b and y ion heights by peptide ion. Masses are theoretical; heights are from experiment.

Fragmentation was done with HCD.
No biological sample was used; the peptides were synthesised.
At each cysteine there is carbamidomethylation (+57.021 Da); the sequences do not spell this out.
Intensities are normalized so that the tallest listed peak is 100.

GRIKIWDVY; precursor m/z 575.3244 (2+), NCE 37
```
968.568   6 b8+
869.499   100 b7+
754.472   33 b6+
568.393   41 b5+
484.787   17 b8++
455.309   45 b4+
435.253   59 b7++
377.740   22 b6++
327.214   7 b3+
284.700   2 b5++
281.150   19 y2+
214.130   15 b2+
182.081   52 y1+
```

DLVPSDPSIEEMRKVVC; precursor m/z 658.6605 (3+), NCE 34
```
1549.735   3 y13+
1462.703   2 y12+
1347.676   23 y11+
1250.623   7 y10+
1163.591   5 y9+
1050.507   17 y8+
921.464   7 y7+
873.432   3 y15++
823.897   61 y14++
792.422   7 y6+
775.371   19 y13++
731.855   16 y12++
674.342   85 y11++
661.381   3 y5+
625.815   4 y10++
582.299   2 y9++
525.757   2 y8++
505.280   2 y4+
461.236   1 y7++
396.715   2 y6++
328.187   10 b3+
278.117   10 y2+
229.118   100 b2+
179.048   25 y1+
```

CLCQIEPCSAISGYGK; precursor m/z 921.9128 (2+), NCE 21
```
1639.691   5 b14+
1569.704   7 y14+
1409.673   9 y13+
1332.574   7 b11+
1281.614   17 y12+
1219.490   5 b10+
1168.530   60 y11+
1039.488   100 y10+
804.338   50 b6+
785.355   18 y14++
695.372   4 y7+
675.295   37 b5+
624.335   6 y6+
562.211   18 b4+
511.251   17 y5+
434.153   16 b3+
424.219   5 y4+
274.122   8 b2+
204.134   10 y2+
147.113   2 y1+
```

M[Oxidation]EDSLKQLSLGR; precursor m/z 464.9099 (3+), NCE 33
```
848.382   3 b7+
801.494   13 y7+
720.323   2 b6+
673.399   52 y6+
623.344   9 y11++
592.228   2 b5+
558.822   17 y10++
545.341   76 y5+
501.309   6 y9++
479.144   5 b4+
457.793   3 y8++
432.257   100 y4+
401.251   10 y7++
392.112   6 b3+
345.224   28 y3+
277.085   6 b2+
273.174   2 y5++
232.140   21 y2+
216.632   2 y4++
175.119   18 y1+
```

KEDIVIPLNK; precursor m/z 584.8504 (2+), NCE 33
```
1040.599   10 y9+
1022.588   3 b9+
911.556   12 y8+
908.545   7 b8+
796.529   5 y7+
795.461   4 b7+
698.408   33 b6+
683.445   12 y6+
584.377   16 y5+
486.256   9 b4+
471.293   100 y4+
398.234   2 b7++
374.240   5 y3+
373.172   12 b3+
261.156   38 y2+
258.145   9 b2+
147.113   15 y1+
```

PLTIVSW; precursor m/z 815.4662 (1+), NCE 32
```
611.376   5 b6+
524.344   19 b5+
425.276   59 b4+
312.192   100 b3+
292.129   15 y2+
211.144   28 b2+
205.097   6 y1+
```

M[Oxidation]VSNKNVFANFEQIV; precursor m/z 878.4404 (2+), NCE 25
```
1525.710   7 b13+
1509.770   5 y13+
1422.738   2 y12+
1397.652   21 b12+
1268.609   15 b11+
1121.541   31 b10+
1007.498   34 b9+
967.488   7 y8+
936.461   33 b8+
820.420   47 y7+
819.901   66 b14++
789.392   43 b7+
763.359   100 b13++
749.383   11 y6+
699.330   56 b12++
690.324   13 b6+
634.808   50 b11++
576.281   6 b5+
561.274   31 b10++
504.253   5 b9++
488.271   5 y4+
468.734   2 b8++
448.186   3 b4+
359.229   18 y3+
334.143   6 b3+
247.111   17 b2+
231.170   14 y2+
118.086   3 y1+
```

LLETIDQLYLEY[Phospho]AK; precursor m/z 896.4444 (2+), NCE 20
```
1565.714   12 y12+
1436.671   34 y11+
1335.623   24 y10+
1331.709   13 b11+
1222.539   100 y9+
1202.667   15 b10+
1107.512   12 y8+
1089.583   16 b9+
979.454   36 y7+
926.519   19 b8+
866.370   54 y6+
839.902   12 y13++
813.435   14 b7+
783.360   47 y12++
703.306   42 y5+
685.377   15 b6+
590.222   25 y4+
570.350   24 b5+
461.180   33 y3+
457.266   23 b4+
356.218   24 b3+
227.175   32 b2+
218.150   14 y2+
147.113   4 y1+
```

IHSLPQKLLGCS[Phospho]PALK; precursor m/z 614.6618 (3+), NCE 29
```
1391.712   5 y12+
1166.600   9 y10+
1038.505   23 y9+
925.421   53 y8+
864.947   7 y15++
848.436   4 b15++
812.337   62 y7+
804.473   10 b7+
796.417   95 y14++
791.894   8 b14++
755.316   7 y6+
752.901   14 y13++
696.359   77 y12++
676.378   30 b6+
595.285   5 y5+
583.804   7 y10++
519.756   3 y9++
515.824   7 b9++
459.282   33 b8++
451.266   21 b4+
428.287   45 y4+
402.740   19 b7++
338.182   25 b3+
260.197   11 y2+
251.150   100 b2+
147.113   21 y1+
```

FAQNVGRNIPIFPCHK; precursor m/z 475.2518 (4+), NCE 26
```
1210.669   2 b11+
1000.532   15 b9+
898.460   25 y7+
887.448   12 b8+
801.408   7 y6+
776.414   11 y13++
773.405   2 b7+
719.393   4 y12++
688.324   35 y5+
669.859   8 y11++
605.838   6 b11++
584.310   5 y15+++
560.631   5 y14+++
560.283   2 b5+
549.296   30 b10++
541.255   100 y4+
517.945   2 y13+++
500.770   35 b9++
461.214   2 b4+
449.734   18 y7++
444.228   24 b8++
401.207   2 y6++
347.171   2 b3+
344.665   12 y5++
284.172   12 y2+
271.131   14 y4++
219.113   11 b2+
147.113   2 y1+
```

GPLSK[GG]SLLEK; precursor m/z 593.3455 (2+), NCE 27
```
1039.578   17 b9+
1031.609   37 y8+
918.525   100 y7+
831.493   30 y6+
797.452   10 b7+
684.367   4 b6+
597.336   11 b5+
589.356   26 y5+
564.835   51 y9++
516.308   10 y8++
502.324   9 y4+
459.766   7 y7++
389.239   19 y3+
355.198   9 b4+
276.155   22 y2+
268.166   20 b3+
155.081   41 b2+
147.113   21 y1+
```

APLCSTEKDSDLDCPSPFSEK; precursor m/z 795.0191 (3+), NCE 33
```
1624.716   2 y14+
1496.621   9 y13+
1432.626   6 b13+
1381.594   7 y12+
1294.562   4 y11+
1204.515   7 b11+
1179.535   11 y10+
1107.980   7 y19++
1089.488   3 b10+
1066.451   28 y9+
1051.438   11 y18++
1002.456   6 b9+
971.423   4 y17++
951.424   41 y8+
887.429   3 b8+
877.383   2 y15++
791.393   94 y7+
759.334   8 b7+
716.817   7 b13++
694.341   26 y6+
630.292   2 b6+
607.309   100 y5+
602.761   11 b11++
545.248   6 b10++
529.244   2 b5+
510.256   10 y4+
501.732   2 b9++
476.216   3 y8++
442.212   11 b4+
396.200   7 y7++
363.187   42 y3+
304.158   2 y5++
282.181   14 b3+
276.155   8 y2+
169.097   48 b2+
147.113   17 y1+
```